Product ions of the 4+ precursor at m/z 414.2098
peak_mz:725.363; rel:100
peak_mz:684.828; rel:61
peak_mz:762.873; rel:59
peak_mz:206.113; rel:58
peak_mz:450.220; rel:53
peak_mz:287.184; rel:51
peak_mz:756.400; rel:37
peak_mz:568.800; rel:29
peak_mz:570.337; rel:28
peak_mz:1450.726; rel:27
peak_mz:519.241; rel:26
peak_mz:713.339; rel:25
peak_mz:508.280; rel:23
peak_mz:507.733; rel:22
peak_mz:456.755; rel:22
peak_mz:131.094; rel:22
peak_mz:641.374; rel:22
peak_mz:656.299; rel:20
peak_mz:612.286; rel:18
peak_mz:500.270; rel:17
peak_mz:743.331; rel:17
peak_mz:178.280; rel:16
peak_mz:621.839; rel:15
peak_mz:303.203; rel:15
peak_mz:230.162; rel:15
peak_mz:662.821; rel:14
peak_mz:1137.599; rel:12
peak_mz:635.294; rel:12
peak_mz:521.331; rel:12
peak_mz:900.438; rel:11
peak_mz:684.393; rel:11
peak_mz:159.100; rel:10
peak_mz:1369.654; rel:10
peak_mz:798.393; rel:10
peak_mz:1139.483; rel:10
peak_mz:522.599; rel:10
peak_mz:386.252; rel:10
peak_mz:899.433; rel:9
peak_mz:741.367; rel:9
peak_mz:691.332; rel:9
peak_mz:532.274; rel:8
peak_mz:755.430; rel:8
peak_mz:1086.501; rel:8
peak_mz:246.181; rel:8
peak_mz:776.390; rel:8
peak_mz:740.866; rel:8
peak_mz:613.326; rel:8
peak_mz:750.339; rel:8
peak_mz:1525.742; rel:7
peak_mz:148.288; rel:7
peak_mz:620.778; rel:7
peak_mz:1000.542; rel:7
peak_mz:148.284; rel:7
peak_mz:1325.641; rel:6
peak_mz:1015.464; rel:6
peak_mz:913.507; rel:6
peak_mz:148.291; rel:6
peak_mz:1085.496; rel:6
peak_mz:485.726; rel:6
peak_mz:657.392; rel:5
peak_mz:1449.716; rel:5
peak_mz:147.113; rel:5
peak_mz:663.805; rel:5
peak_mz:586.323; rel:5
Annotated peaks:
- 131.094: z1
- 147.113: y1
- 206.113: c2
- 230.162: z2
- 246.181: y2
- 287.184: z3
- 303.203: y3
- 386.252: z4
- 450.220: c8 2+
- 456.755: z9 2+
- 500.270: z10 2+
- 507.733: c9 2+
- 519.241: c5
- 568.800: z11 2+
- 570.337: z6
- 635.294: c12 2+
- 641.374: z7
- 656.299: c6
- 657.392: y7
- 684.828: c13 2+
- 713.339: c14 2+
- 725.363: z14 2+
- 743.331: c7
- 756.400: z8
- 762.873: c15 2+
- 899.433: c8
- 913.507: z9+H
- 1000.542: z10+H
- 1085.496: c10
- 1137.599: z11+H
- 1449.716: z14
- 1450.726: z14+H
Putative peptide: STEPSHSRDASPVGVK (prob. 0.99)
Modified residues: none
Calculated monoisotopic mass: 1652.8118 Da
Bonds covered: 11 of 15
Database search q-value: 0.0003
Protein's organism: Mus musculus
Precursor neutral mass: 1652.810 Da
Order not shown by the fragments: S1-T2, E3-S5, S11-P12

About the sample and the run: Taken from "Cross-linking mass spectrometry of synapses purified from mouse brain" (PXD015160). Species sampled: Mus musculus. Sample conditions: material: hippocampal synaptosomes; treatment: DSSO cross-linking. Digestion was done with trypsin. Instrument = LTQ Orbitrap; fragmentation = ETD.